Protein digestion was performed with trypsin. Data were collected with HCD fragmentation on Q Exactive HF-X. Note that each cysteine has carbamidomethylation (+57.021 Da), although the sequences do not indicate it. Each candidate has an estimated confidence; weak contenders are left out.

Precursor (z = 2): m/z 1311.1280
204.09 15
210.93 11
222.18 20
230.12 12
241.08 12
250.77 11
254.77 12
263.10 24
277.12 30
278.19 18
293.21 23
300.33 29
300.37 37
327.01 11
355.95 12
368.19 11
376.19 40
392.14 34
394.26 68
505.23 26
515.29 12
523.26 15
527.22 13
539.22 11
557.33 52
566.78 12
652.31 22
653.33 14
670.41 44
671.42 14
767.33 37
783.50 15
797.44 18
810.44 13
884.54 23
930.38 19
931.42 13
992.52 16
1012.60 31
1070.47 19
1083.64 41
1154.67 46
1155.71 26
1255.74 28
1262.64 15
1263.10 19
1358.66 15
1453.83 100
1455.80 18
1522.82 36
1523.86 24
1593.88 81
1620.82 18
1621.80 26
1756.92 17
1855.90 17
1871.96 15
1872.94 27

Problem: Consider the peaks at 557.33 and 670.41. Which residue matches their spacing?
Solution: The interval measures 113.08 and matches leucine or isoleucine (L/I), residue mass 113.08.

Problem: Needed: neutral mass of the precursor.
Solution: 2620.241 Da, found by subtracting 1.00728 from the m/z and multiplying the difference by 2.

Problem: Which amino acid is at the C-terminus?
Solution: Lysine [K].

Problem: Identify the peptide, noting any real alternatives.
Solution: FDIFEDYAS[Phospho]PTTAAQTLLYTAAK[Label:2H(4)]
Reliability: secure

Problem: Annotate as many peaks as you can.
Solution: 222.18: y2, 230.12: internal-QT, 263.10: b2, 277.12: internal-FE, 293.21: y3, 376.19: b3, 392.14: internal-FED, 394.26: y4, 505.23: internal-DIFE, 523.26: b4, 557.33: y5, 652.31: b5, 670.41: y6, 767.33: b6, 783.50: y7, 797.44: y16-98(2+), 884.54: y8, 930.38: b7, 1012.60: y9, 1070.47: b9-98, 1083.64: y10, 1154.67: y11, 1255.74: y12, 1453.83: y14, 1522.82: y15-98, 1593.88: y16-98, 1620.82: y15, 1756.92: y17-98, 1871.96: y18-98

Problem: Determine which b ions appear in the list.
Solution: b2, b3, b4, b5, b6 and b7.

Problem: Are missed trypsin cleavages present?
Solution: No missed cleavages.